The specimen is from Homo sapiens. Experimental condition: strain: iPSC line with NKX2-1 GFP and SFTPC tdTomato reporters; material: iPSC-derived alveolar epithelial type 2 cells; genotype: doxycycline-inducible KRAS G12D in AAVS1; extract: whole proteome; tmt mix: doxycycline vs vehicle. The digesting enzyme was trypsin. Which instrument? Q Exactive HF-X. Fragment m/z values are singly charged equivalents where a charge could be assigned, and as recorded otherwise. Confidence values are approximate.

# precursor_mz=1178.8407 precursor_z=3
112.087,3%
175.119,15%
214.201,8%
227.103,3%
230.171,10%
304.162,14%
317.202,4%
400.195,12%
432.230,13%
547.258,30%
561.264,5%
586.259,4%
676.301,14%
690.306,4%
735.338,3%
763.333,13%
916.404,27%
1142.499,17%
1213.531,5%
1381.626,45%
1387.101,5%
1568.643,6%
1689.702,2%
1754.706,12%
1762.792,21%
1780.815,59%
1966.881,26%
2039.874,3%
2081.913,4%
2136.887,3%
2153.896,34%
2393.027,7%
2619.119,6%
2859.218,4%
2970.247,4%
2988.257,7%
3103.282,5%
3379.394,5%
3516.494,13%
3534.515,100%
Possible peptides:
1) (tmt)-SDDESPSTSSGSSDADQRDPAAPEPEEQEER | 99%
PTMs: a TMT 6/10/11-plex tag on the N-terminus
Molecular formula: C136[13C]4H217N40[15N]O66
Bond coverage: 16 of 30
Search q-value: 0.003
Protein's organism: Homo sapiens
Measured neutral mass: 3533.500 Da
Residues the ladder does not order: P6-S13, A15-D16, Q17-D19, P20-A21, P23-E24, P25-E26, Q28-E29
Ion assignments: {"parent": 3534.52, "y15": 1780.82, "y12": 1381.63, "b19": 2153.90, "b3": 547.26, "y7": 916.40, "y17": 1966.88, "y15-H2O": 1762.79, "y9": 1142.50, "y1": 175.12, "y2": 304.16, "b4": 676.30, "b2": 432.23, "b5": 763.33, "DQR internal": 400.20, "b16": 1754.71, "tag ion": 230.17, "y28": 2988.26, "b22": 2393.03, "b14": 1568.64, "b24": 2619.12, "y4": 561.26, "y10": 1213.53, "y29": 3103.28, "b1": 317.20, "y5": 690.31, "y18": 2081.91, "y27": 2859.22, "y28-H2O": 2970.25, "a5": 735.34, "immonium R-NH3": 112.09, "PE internal": 227.10, "b19-NH3": 2136.89}